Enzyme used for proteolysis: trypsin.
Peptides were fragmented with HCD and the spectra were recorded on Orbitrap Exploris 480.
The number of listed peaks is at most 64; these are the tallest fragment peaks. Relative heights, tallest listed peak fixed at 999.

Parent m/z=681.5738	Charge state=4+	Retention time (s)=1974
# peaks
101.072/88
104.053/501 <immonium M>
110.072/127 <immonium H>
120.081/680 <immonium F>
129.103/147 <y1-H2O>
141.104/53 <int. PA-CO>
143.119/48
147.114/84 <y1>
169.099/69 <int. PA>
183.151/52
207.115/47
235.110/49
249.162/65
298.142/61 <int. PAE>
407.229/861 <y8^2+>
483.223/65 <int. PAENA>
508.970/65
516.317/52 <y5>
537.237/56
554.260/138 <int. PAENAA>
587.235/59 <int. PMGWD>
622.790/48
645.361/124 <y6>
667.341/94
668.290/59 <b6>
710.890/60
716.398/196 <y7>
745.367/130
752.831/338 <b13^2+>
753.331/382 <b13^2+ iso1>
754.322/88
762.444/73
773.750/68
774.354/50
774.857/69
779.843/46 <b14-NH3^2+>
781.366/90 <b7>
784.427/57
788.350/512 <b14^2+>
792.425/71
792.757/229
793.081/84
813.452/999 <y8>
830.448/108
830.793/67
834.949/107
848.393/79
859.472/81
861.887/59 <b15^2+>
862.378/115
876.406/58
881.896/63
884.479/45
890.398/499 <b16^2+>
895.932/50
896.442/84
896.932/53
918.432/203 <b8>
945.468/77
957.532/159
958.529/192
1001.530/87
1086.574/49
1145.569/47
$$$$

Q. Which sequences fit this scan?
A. MEGHNVLHPMGWDAFGMPAENAAIK (secure)

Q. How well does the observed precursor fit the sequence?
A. A theoretical m/z of 681.5686 puts the error at +7.6 ppm.

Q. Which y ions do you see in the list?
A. y1, y5, y6, y7 and y8.

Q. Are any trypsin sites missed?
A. None present.

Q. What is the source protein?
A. Leucine--tRNA ligase (leuS, A0A4P6HP58, Solidesulfovibrio carbinolicus), residues 67 to 91.